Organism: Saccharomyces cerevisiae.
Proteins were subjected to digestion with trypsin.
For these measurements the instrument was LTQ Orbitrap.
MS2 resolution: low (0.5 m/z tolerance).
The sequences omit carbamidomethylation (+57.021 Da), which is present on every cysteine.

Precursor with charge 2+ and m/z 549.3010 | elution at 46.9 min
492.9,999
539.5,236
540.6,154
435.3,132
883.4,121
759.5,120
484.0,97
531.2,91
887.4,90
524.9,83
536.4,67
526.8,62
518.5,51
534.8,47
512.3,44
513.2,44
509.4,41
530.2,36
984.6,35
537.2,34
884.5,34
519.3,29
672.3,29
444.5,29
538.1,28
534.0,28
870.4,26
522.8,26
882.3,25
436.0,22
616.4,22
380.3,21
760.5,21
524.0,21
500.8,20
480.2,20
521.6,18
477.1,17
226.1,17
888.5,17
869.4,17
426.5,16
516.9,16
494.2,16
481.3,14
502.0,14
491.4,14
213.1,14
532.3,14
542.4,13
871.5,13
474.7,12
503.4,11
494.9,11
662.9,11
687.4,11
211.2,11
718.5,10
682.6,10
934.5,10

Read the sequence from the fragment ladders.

Converting the precursor at m/z 549.3010 (2+) to neutral mass gives 1096.587 Da.

y fragments, read from the C-terminus, starting with one water and one proton (19.018):
y(n) 380.3: +361.3 = an unread stretch
y(n) 509.4: +129.1 = E
y(n) 672.3: +162.9 = Y
y(n) 759.5: +87.2 = S
y(n) 887.4: +127.9 = K/Q
y(n) 984.6: +97.2 = P
End of the y ladder to MH+: 113.0 = L/I

From these steps alone: LP(K/Q)SYE<361.3>. L = Leu or Ile.

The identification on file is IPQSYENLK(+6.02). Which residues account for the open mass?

361.3: NLK(+6.02), 361.242 by calculation
The whole peptide comes to 1096.586 Da, against 1096.587 measured.

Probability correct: 0.99
Peak identities:
- 380.3: y3+
- 509.4: y4+
- 672.3: y5+
- 759.5: y6+
- 887.4: y7+
- 444.5: y7++
- 984.6: y8+
- 492.9: y8++
- 870.4: y7-NH3+
- 435.3: y7-H2O++
- 484.0: y8-H2O++
- 760.5: y6+ isotope
- 871.5: y7-NH3+ isotope
- 888.5: y7+ isotope